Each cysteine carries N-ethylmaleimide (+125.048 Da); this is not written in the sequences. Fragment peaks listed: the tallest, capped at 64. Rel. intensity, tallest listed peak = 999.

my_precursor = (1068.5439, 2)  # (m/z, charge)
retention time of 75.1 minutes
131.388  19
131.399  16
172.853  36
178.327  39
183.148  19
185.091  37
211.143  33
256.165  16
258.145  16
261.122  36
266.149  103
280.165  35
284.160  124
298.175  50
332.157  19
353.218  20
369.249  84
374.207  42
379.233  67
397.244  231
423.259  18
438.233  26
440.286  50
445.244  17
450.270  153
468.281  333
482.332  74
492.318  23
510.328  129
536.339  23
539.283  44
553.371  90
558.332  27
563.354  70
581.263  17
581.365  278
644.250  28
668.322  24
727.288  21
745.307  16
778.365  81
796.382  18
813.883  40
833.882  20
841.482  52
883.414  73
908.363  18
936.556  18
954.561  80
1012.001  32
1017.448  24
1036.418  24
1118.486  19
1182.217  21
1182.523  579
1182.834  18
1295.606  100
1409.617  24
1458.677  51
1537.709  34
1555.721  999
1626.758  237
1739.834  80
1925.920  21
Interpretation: IPSVLAPYLPSDSQETYQK, 99%
Chemical formula: C97H150N22O32
Calculated mass: 2135.0787 Da
Bonds covered: 14 of 18
Neutral mass: 2135.073 Da
Order not shown by the fragments: P10-D12, Y17-K19
Fragment annotation:
- y3, 438.233
- y4, 539.283
- y5, 668.322
- y6, 796.382
- y7, 883.414
- y10, 1182.523
- y11, 1295.606
- y12, 1458.677
- y13, 1555.721
- y13^2+, 778.365
- y14, 1626.758
- y14^2+, 813.883
- y15, 1739.834
- y18^2+, 1012.001
- b2, 211.143
- b3, 298.175
- b4, 397.244
- b5, 510.328
- b6, 581.365
- b8, 841.482
- b9, 954.561
- y2-17, 258.145
- y13-18, 1537.709
- b3-18, 280.165
- b4-18, 379.233
- b5-18, 492.318
- b6-18, 563.354
- b9-18, 936.556
- a2, 183.148
- a4, 369.249
- a5, 482.332
- a6, 553.371
- int PS, 185.091
- int PY, 261.122
- int PSV-18, 266.149
- int PSV, 284.160
- int APY, 332.157
- int PYL, 374.207
- int LAPY, 445.244
- int PSVLA, 468.281
- int PSDSQE, 644.250

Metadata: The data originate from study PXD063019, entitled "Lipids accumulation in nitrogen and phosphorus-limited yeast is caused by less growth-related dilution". The study covers Yarrowia lipolytica and Rhodotorula toruloides. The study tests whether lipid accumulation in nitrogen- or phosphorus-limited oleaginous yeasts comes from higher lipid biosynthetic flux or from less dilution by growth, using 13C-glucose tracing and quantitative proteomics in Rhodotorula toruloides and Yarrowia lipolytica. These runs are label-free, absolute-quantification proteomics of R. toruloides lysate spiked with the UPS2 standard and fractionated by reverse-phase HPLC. Conditions of this sample: strain: IFO0880; material: cells; method: label-free data-dependent acquisition, Orbitrap Fusion Lumos. Digestion: trypsin. Fragmentation mode: HCD.